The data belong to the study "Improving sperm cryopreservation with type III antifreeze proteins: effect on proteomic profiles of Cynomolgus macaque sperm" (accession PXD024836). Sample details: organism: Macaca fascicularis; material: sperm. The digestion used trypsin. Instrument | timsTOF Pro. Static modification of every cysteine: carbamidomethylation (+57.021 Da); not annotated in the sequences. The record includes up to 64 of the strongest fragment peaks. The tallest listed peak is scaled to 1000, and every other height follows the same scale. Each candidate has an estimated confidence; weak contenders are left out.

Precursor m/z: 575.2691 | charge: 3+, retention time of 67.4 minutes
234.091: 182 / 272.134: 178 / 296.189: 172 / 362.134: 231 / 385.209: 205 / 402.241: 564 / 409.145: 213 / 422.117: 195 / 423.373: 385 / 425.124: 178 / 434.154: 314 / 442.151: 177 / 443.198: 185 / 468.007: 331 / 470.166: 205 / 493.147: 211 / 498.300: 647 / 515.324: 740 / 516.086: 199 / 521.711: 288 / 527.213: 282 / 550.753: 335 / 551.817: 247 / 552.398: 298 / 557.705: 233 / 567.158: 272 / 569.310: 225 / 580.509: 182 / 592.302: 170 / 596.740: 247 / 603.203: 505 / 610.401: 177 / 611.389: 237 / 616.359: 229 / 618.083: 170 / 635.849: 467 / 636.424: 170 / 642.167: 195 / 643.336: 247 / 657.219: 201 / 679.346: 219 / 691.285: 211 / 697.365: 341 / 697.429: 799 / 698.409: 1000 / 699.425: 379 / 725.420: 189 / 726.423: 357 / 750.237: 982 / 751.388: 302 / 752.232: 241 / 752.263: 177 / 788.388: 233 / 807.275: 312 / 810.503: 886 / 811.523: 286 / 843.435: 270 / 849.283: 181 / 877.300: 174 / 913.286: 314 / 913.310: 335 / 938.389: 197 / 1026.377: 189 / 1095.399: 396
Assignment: unidentified
Neutral mass: 1722.785 Da